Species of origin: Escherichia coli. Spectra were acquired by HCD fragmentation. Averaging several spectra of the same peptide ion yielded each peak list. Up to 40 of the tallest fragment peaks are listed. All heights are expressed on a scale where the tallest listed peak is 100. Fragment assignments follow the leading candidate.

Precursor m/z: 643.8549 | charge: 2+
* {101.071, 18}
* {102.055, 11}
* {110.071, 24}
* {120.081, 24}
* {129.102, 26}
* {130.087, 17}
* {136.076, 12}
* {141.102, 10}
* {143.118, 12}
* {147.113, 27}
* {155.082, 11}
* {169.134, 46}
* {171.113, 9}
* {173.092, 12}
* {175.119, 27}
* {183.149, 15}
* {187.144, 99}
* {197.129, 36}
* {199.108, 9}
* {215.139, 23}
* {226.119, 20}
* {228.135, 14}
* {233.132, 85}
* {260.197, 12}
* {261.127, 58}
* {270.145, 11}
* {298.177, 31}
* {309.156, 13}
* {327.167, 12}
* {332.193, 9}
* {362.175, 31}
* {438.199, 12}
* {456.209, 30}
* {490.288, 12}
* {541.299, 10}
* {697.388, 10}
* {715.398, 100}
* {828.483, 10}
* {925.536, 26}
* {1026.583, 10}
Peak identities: {"y1+": 147.11, "y2+": 260.20, "y4+": 490.29, "y7+": 715.40, "y8+": 828.48, "y9+": 925.54, "y10+": 1026.58, "b2+": 261.13, "b3+": 362.18, "y1-H2O+": 129.10, "y1-NH3+": 130.09, "y7-H2O+": 697.39, "b2-CH4SO+": 197.13, "b3-CH4SO+": 298.18, "a2+": 233.13, "int PG": 155.08, "int TP-CO": 171.11, "int AT": 173.09, "int IT-CO": 187.14, "int TP": 199.11, "int IT": 215.14, "int PGA": 226.12, "int PGAT": 327.17, "int PGATE": 456.21, "immonium E": 102.06}
Sequences that fit:
- M(+15.99)ITPLPGATELK - 0.99
PTMs: oxidation on M1 | Molecular formula: C57H99N13O18S | Intensity explained: 74% | Bonds covered: 7 of 11 | Protein match: Acetyl-coenzyme A synthetase (acs, P27550) | Position in protein: 422-433 | Species: Escherichia coli